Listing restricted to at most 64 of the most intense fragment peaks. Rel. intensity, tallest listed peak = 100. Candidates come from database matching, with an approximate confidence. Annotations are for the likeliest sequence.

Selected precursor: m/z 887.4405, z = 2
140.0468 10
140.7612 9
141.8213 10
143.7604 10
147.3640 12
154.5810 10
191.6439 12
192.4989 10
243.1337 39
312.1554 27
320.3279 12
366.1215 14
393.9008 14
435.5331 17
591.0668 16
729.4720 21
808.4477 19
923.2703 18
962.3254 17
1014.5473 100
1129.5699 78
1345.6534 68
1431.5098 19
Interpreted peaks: y9 (1014.5473) | y10 +D (1129.5699) | y12 +SE (1345.6534) | b2 +LE (243.1337) | b3-H2O (312.1554)
Candidates, best first:
#1 LESVSEDPTQLAEVEK, 0.90
Mods: none | Elemental formula: C75H124N18O31 | Mass error: -0.9 ppm | Source protein: N-terminal kinase-like protein (Scyl1, Q9EQC5) | Organism: Mus musculus | Order taken from the database: L1-E2, S3-V4, S5-E6, P8-K16

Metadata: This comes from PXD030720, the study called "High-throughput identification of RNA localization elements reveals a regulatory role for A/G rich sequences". Sample source (organism): Mus musculus. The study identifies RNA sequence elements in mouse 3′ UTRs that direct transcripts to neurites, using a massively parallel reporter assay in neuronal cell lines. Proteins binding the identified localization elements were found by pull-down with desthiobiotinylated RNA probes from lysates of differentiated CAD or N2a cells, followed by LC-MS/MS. Sample details: material: RNA pull-down eluate from differentiated neuronal cell lysate; extract: desthiobiotinylated RNA affinity purification. Protease: trypsin. Instrument used: Q Exactive HF. These are deconvoluted peaks, so an ion of higher charge, the precursor included, can appear at its 1+ m/z.